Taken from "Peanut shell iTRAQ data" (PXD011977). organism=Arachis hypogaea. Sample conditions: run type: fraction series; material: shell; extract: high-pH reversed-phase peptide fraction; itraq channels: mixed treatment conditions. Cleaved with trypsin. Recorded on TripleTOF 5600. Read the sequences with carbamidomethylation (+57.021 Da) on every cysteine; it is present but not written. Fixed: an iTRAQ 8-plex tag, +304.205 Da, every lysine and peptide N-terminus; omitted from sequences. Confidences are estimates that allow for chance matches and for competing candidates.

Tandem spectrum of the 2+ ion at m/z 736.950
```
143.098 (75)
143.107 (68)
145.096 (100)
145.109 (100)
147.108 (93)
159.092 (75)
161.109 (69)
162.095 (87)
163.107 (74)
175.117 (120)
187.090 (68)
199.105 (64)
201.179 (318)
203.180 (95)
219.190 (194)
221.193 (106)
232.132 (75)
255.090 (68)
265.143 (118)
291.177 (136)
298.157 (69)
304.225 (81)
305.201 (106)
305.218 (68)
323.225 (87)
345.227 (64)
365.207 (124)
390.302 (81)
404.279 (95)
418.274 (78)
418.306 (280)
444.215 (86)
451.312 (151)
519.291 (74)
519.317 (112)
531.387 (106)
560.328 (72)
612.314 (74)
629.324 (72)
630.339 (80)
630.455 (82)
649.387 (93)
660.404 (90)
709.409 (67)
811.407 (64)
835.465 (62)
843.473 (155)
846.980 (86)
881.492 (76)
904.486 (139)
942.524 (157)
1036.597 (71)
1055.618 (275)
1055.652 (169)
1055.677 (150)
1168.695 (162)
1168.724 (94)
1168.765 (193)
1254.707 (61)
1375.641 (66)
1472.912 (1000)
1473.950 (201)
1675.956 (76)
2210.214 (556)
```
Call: IIVTLPATGQR
Estimated confidence: 0.90
Other contenders: none close
PTMs: only the fixed ones
Calculated monoisotopic mass: 1471.9029 Da
Matched intensity: 27%
Bonds covered: 4 of 10
Matched peaks:
  175.117 y1+
  390.302 a1+
  444.215 y4-NH3+
  519.317 y10-H2O++
  531.387 b2+
  612.314 y6-NH3+
  630.455 b3+
  843.473 y8+
  942.524 y9+
  1055.618 y10+
  1472.912 precursor+